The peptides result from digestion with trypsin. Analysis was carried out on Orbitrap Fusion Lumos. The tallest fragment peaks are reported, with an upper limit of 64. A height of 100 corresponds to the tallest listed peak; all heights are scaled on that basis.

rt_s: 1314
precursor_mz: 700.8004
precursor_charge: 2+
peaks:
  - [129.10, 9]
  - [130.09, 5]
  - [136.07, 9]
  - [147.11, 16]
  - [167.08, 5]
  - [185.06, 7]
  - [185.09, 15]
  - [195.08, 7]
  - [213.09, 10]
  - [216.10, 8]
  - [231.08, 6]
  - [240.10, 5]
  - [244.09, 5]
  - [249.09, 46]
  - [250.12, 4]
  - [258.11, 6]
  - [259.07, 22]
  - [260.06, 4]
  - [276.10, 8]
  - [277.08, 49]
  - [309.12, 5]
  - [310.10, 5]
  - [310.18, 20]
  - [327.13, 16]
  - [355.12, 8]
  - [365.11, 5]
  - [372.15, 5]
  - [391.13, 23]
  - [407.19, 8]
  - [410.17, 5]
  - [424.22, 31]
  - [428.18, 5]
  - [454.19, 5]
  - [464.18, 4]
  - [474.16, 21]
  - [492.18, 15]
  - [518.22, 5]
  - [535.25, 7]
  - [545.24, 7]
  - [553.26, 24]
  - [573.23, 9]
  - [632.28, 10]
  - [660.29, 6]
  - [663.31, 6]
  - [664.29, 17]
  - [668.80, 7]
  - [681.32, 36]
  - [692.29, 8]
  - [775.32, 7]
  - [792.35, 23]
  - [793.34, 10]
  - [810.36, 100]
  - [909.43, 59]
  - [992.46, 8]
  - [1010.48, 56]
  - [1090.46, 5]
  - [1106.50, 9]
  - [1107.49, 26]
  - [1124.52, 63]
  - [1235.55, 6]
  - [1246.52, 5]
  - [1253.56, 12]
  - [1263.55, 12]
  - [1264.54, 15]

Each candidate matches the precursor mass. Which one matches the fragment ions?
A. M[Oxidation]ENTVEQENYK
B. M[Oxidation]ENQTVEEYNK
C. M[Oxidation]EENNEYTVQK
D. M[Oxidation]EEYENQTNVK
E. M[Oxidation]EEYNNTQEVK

Select A (M[Oxidation]ENTVEQENYK). Matched b and y ions by option: 13 for A, 8 for B, 4 for C, 4 for D and 4 for E.

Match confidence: secure, 99%
Assignments:
m/z 147.11: y1
m/z 310.18: y2
m/z 424.22: y3
m/z 553.26: y4
m/z 681.32: y5
m/z 810.36: y6
m/z 909.43: y7
m/z 1010.48: y8
m/z 1124.52: y9
m/z 1253.56: y10
m/z 277.08: b2
m/z 391.13: b3
m/z 492.18: b4
m/z 129.10: y1-H2O
m/z 130.09: y1-NH3
m/z 407.19: y3-NH3
m/z 535.25: y4-H2O
m/z 663.31: y5-H2O
m/z 664.29: y5-NH3
m/z 792.35: y6-H2O
m/z 992.46: y8-H2O
m/z 1106.50: y9-H2O
m/z 1107.49: y9-NH3
m/z 1235.55: y10-H2O
m/z 213.09: b2-CH4SO
m/z 259.07: b2-H2O
m/z 327.13: b3-CH4SO
m/z 428.18: b4-CH4SO
m/z 474.16: b4-H2O
m/z 573.23: b5-H2O
m/z 249.09: a2
m/z 464.18: a4
m/z 668.80: p-CH4SO++
m/z 692.29: p-NH3++
m/z 216.10: internal NT
m/z 240.10: internal EQ-H2O
m/z 244.09: internal EN
m/z 258.11: internal EQ
m/z 372.15: internal QEN
m/z 136.07: immonium Y